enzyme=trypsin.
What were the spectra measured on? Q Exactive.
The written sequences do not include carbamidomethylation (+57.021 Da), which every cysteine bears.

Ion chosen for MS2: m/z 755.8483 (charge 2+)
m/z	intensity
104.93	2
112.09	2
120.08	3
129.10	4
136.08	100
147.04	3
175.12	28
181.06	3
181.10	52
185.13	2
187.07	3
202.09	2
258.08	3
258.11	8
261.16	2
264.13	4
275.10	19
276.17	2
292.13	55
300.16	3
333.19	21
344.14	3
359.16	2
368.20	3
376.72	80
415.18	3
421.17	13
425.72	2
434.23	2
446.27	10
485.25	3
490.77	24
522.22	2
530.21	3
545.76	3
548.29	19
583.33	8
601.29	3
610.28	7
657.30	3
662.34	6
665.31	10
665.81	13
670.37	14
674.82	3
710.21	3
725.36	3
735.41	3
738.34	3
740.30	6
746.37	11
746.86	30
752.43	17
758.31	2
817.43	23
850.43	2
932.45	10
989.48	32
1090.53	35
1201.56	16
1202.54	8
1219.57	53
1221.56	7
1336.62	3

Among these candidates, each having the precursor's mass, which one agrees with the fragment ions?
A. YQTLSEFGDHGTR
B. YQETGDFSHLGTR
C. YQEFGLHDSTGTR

B, YQETGDFSHLGTR. b and y ions matched in the spectrum: 6 for A, 16 for B and 11 for C.

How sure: near certain, 99%
Marked peaks:
112.09: imm(R-NH3)
120.08: imm(F)
136.08: imm(Y)
175.12: y1
258.11: internal QE
264.13: a2
275.10: b2-NH3
276.17: y2
292.13: b2
333.19: y3
359.16: internal QET
421.17: b3
446.27: y4
485.25: internal FSHL
522.22: b4
545.76: y10(2+)
583.33: y5
601.29: y11-H2O(2+)
610.28: y11(2+)
670.37: y6
817.43: y7
932.45: y8
989.48: y9
1090.53: y10
1201.56: y11-H2O
1202.54: y11-NH3
1219.57: y11